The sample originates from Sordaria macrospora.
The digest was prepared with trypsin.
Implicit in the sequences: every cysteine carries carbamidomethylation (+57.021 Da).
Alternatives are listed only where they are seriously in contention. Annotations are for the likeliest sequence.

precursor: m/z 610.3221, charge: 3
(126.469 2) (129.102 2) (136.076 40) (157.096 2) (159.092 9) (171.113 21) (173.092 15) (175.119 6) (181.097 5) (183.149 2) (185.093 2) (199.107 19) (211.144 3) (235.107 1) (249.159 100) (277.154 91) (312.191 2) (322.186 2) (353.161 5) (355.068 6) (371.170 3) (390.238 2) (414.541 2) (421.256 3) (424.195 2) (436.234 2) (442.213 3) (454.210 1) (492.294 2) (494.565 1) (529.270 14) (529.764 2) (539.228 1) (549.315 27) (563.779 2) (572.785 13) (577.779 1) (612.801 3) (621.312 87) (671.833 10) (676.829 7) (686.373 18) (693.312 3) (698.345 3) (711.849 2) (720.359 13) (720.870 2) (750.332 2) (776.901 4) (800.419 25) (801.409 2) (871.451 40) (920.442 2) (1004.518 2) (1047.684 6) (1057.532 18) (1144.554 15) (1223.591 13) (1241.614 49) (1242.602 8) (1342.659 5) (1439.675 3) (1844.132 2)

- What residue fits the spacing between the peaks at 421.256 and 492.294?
  The gap equals 71.038 and corresponds to alanine (A), which has a residue mass of 71.037.

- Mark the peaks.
  a2 = 249.159, b2 = 277.154, y11(2+) = 621.312, y11 = 1241.614, imm(Y) = 136.076, y8 = 871.451, y5 = 549.315, y7 = 800.419, int. AV = 171.113, int. PT = 199.107, y9 = 1057.532, y6 = 686.373, y10 = 1144.554, y9(2+) = 529.270, y13(2+) = 720.359, y11-H2O = 1223.591, y10(2+) = 572.785, y12(2+) = 671.833, imm(W) = 159.092, y1 = 175.119, int. PSW-H2O = 353.161, int. PT-H2O = 181.097, y12 = 1342.659, y14(2+) = 776.901, y11-NH3(2+) = 612.801, int. PSW = 371.170, int. PSWANH = 693.312, y3 = 421.256, int. IP = 211.144, int. PS = 185.093, y13-NH3(2+) = 711.849, y10-H2O(2+) = 563.779, int. IP-CO = 183.149, b3 = 390.238, int. IPT = 312.191, y2 = 322.186, int. PS-CO = 157.096, y8(2+) = 436.234, y4 = 492.294

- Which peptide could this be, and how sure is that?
  #1 IYIPTPSWANHGAVFR [99%]

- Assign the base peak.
  The peak at m/z 249.159 belongs to a2, i.e. the first 2 residues (IY), charge 1+, minus CO.

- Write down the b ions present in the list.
  b2 and b3.